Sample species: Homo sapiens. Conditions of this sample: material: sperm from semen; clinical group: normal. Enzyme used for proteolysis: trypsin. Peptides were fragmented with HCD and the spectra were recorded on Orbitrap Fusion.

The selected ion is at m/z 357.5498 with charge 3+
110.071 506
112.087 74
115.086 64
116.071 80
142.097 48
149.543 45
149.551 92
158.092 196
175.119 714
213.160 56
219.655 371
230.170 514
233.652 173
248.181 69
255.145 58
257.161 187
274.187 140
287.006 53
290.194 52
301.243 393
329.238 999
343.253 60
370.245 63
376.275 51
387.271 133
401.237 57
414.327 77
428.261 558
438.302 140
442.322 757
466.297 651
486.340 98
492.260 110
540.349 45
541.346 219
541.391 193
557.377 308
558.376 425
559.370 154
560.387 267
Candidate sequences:
  [+229.1629]-VHLAM[+15.9949]VR: almost certain
PTMs: a TMT 6/10/11-plex tag on the N-terminus and oxidation on M5; Molecular formula: C44[13C]4H84N13[15N]O11S; Theoretical neutral mass: 1069.6269 Da; Explained intensity: 61%; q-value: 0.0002; Protein: Eukaryotic elongation factor 2 kinase (EEF2K, O00418); Protein positions: 526-532; Organism: Homo sapiens; Order taken from the database: A4-M5
Peak annotations: y(1) = 175.119, y(2) = 274.187, y(4) = 492.260, b(1) = 329.238, b(2) = 466.297, b(2)++ = 233.652, b(3)++ = 290.194, y(1)-NH3 = 158.092, y(2)-NH3 = 257.161, y(4)-CH4SO = 428.261, y(5)-CH4SO = 541.346, a(1) = 301.243, a(2) = 438.302, immonium H = 110.071, immonium R-NH3 = 112.087, tag ion = 230.170